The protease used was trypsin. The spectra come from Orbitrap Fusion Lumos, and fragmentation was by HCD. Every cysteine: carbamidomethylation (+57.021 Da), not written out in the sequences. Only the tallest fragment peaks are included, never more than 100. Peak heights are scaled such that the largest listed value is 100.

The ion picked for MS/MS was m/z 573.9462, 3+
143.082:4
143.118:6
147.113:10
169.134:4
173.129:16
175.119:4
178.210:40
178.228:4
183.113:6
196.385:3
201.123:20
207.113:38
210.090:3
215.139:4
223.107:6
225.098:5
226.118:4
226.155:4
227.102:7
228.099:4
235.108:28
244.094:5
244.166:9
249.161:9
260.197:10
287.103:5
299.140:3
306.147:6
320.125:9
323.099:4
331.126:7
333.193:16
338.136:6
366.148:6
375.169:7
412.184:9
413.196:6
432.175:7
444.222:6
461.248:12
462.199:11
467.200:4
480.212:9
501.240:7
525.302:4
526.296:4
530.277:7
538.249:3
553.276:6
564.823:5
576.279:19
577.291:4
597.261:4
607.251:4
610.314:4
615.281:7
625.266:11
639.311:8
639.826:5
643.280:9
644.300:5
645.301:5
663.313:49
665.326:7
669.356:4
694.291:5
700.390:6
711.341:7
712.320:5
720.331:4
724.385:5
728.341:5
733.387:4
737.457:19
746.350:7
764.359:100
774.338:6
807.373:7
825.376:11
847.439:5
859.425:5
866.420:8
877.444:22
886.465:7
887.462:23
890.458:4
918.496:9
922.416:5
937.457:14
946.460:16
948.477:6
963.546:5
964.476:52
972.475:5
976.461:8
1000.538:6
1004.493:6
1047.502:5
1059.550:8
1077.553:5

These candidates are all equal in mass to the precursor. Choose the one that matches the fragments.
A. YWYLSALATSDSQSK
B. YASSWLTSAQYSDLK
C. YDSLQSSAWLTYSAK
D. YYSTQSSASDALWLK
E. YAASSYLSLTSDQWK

Final answer: E, YAASSYLSLTSDQWK.

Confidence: 0.99
Fragment assignments: 764.359 [y6], 964.476 [y8], 663.313 [y5], 207.113 [a2], 235.108 [b2], 877.444 [y7], 201.123 [internal LS], 576.279 [y4], 173.129 [internal LS-CO], 946.460 [y8-H2O], 333.193 [y2], 461.248 [y3], 462.199 [b5-H2O], 625.266 [b6-H2O], 825.376 [b8-H2O], 147.113 [y1], 643.280 [b6], 480.212 [b5], 320.125 [internal SSY-H2O], 1059.550 [y9-H2O], 331.126 [internal SDQ], 530.277 [y9-H2O^2+], 432.175 [internal TSDQ], 746.350 [y6-H2O], 615.281 [a6], 375.169 [b4-H2O], 338.136 [internal SSY], 183.113 [internal LS-H2O], 444.222 [y3-NH3], 306.147 [b3], 645.301 [y5-H2O], 244.094 [internal DQ], 1077.553 [y9], 859.425 [y7-H2O], 215.139 [internal LT], 143.082 [internal AA]